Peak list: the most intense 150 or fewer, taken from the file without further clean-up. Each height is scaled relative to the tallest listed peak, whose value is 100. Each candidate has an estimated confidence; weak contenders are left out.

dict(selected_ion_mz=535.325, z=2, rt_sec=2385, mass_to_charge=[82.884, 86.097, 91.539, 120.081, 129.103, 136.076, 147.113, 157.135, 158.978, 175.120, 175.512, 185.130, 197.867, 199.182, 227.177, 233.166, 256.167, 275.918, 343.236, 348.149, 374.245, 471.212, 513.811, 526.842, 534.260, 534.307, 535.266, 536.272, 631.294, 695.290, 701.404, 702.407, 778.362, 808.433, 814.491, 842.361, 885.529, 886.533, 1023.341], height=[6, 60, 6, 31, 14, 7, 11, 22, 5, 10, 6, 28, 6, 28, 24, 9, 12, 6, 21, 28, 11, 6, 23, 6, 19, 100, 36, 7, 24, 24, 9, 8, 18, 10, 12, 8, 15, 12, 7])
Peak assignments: y_1 +K (147.11) | y_3 +PV (343.24) | y_6 +MQV (701.40) | y_7 +L (814.49) | y_8 +A (885.53) | b_2 +LA (185.13) | b_3 +A (256.17) | y_1-H2O (129.10) | a_2 (157.14) | immonium L/I (86.10) | y_6 13C (702.41) | y_8 13C (886.53)
Sequences that fit:
  LAALMQVPVK	very high
PTMs: none
Calculated mass: 1068.6365 Da
Cleavages seen: 5 of 9
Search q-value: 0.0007
Measured neutral mass: 1068.635 Da
Stretches of unproven order: L1-A2, M5-V7, P8-V9

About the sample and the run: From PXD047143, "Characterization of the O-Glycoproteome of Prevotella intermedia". Sample species: Prevotella intermedia ATCC 25611 = DSM 20706. Sample conditions: strain: ATCC 25611. Cleavage enzyme: trypsin. Acquired on Orbitrap Fusion Lumos.